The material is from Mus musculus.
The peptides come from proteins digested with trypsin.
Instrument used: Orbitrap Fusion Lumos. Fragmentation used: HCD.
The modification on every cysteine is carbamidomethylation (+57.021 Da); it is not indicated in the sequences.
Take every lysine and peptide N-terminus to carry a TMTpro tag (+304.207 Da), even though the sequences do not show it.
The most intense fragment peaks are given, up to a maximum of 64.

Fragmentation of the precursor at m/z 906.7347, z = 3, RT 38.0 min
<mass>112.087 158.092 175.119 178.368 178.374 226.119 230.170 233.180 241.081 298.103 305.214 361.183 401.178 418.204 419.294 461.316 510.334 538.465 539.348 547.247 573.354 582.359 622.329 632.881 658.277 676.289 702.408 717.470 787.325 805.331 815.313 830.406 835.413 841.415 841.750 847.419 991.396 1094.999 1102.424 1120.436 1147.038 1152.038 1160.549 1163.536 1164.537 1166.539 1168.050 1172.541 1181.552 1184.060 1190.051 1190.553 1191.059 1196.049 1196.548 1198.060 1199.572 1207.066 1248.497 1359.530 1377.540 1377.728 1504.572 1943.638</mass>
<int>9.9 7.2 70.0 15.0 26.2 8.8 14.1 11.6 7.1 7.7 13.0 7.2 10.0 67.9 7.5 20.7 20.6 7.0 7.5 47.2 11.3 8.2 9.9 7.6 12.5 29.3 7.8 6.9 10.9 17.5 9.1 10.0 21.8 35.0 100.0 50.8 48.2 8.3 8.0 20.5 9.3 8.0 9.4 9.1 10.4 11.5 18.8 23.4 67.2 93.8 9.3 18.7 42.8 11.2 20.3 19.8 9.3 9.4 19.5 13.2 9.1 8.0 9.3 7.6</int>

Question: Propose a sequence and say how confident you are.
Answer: RKGS(ph)GS(ph)EQEGEEEEGGER
Chance of being right: 99%
Also possible: none in contention

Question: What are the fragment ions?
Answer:
175.12: y(1)+
361.18: y(3)+
418.20: y(4)+
547.25: y(5)+
676.29: y(6)+
805.33: y(7)+
991.40: y(9)+
1120.44: y(10)+
1248.50: y(11)+
1377.54: y(12)+
461.32: b(1)+
158.09: y(1)-NH3+
401.18: y(4)-NH3+
658.28: y(6)-H2O+
787.33: y(7)-H2O+
1102.42: y(10)-H2O+
1359.53: y(12)-H2O+
510.33: b(4)-H3PO4++
112.09: R-NH3 immonium
305.21: tag ion

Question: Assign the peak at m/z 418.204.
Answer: m/z 418.204 is y(4)+: the last 4 residues (GGER), charge 1+.

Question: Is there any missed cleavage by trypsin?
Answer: 2 left uncut: after R1 and K2.

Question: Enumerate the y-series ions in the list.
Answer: y1, y3, y4, y5, y6, y7, y9, y10, y11 and y12.

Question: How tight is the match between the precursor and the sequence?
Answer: Error in ppm: -0.2 (calculated m/z 906.7349).